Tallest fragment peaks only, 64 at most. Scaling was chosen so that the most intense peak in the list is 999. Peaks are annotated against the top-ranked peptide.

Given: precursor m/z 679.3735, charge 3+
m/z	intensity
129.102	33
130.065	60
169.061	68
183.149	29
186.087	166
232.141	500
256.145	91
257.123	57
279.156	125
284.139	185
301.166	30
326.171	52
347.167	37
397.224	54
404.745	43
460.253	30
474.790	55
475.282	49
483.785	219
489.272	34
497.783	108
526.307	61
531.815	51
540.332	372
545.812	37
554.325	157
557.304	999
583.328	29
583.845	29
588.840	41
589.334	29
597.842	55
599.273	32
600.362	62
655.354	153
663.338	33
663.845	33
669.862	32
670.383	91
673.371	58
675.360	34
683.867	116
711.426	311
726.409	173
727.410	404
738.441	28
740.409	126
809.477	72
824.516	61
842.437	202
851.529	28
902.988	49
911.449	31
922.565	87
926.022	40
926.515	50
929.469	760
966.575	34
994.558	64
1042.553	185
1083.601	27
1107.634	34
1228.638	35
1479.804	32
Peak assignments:
  557.30 y5
  929.47 y9
  232.14 y2
  727.41 y7
  711.43 b7
  842.44 y8
  284.14 int(PW)
  1042.55 y10
  186.09 b2
  554.33 b10++
  655.35 b12++
  740.41 b14++
  279.16 y5++
  683.87 b13++
  497.78 b9++
  670.38 y6
  256.15 int(PW-CO)
  169.06 b2-NH3
  994.56 b9
  526.31 b5
  673.37 prec-H2O+++
  257.12 b3
  597.84 b11++
  397.22 int(PWI)
  326.17 int(PID)
  902.99 b17++
  404.75 b8++
  588.84 b11-H2O++
  926.02 y17++
  347.17 y3
  545.81 b10-NH3++
  1228.64 y11
  489.27 b9-NH3++
  1107.63 b10
  1479.80 b14
  911.45 y9-H2O
  460.25 y4
  589.33 b11-NH3++
  583.33 b6
Call: GQALRGKPWISDGIPIDGR
Conf.: 0.99
Theoretical neutral mass: 2035.0963 Da
Precursor error: +1.2 ppm
Explained intensity: 77%
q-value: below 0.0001
Protein match: Prepilin-type N-terminal cleavage/methylation domain-containing protein (Amuc_0563, B2UPC3)
Location: 162-180
Taxon: Akkermansia muciniphila
Precursor neutral mass: 2035.099 Da
Stretches of unproven order: G1-Q2, L4-R5, G18-R19

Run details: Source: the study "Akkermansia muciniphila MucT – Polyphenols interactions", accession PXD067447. Species of origin: Akkermansia muciniphila ATCC BAA-835. Sample conditions: strain: MucT (ATCC BAA-835); material: cells; medium: basal medium; treatment: vehicle control; time: 21 h. Protein digestion was performed with trypsin. Peptides were fragmented with HCD and the spectra were recorded on Orbitrap Exploris 480.